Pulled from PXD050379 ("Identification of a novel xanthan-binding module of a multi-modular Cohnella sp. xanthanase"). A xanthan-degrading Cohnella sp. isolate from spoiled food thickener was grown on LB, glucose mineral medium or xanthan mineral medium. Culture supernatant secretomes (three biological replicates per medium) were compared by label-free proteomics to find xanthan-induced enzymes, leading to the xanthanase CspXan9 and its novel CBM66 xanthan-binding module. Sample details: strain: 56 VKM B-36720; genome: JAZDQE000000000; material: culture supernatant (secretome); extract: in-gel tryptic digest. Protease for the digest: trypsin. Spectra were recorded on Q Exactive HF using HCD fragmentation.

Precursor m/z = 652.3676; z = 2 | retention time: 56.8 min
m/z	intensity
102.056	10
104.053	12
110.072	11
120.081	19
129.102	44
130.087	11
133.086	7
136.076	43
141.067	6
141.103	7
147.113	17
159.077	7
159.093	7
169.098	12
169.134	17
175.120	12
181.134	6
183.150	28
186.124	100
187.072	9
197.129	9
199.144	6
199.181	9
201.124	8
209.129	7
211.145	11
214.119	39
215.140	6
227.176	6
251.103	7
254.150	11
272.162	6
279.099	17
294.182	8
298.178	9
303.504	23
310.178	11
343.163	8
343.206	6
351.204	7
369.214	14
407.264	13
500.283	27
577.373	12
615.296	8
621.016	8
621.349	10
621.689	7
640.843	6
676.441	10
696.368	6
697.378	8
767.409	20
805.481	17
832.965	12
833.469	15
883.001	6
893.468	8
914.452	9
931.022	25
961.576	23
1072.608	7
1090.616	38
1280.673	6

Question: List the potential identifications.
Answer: NVEGVEVGILFK
Confidence: 99%

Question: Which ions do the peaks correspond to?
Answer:
mz,ion
147.113,y1+ +K
294.182,y2+ +F
407.264,y3+ +L
577.373,y5+ +GI
676.441,y6+ +V
805.481,y7+ +E
961.576,y9+ +GV
1090.616,y10+ +E
214.119,b2+ +NV
343.163,b3+ +E
129.102,y1-H2O+
130.087,y1-NH3+
1072.608,y10-H2O+
186.124,a2+
102.056,imm E
120.081,imm F

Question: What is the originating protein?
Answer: Bifunctional oligoribonuclease/PAP phosphatase NrnA (KB449_14415, A0ABT6TJZ1, Cohnella hashimotonis), residues 256 to 267.

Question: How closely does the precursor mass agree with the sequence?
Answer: Theoretical m/z = 652.3665, thus error = +1.8 ppm.

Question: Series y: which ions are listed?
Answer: y1, y2, y3, y5, y6, y7, y9 and y10.

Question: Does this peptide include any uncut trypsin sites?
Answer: Missed sites: 0.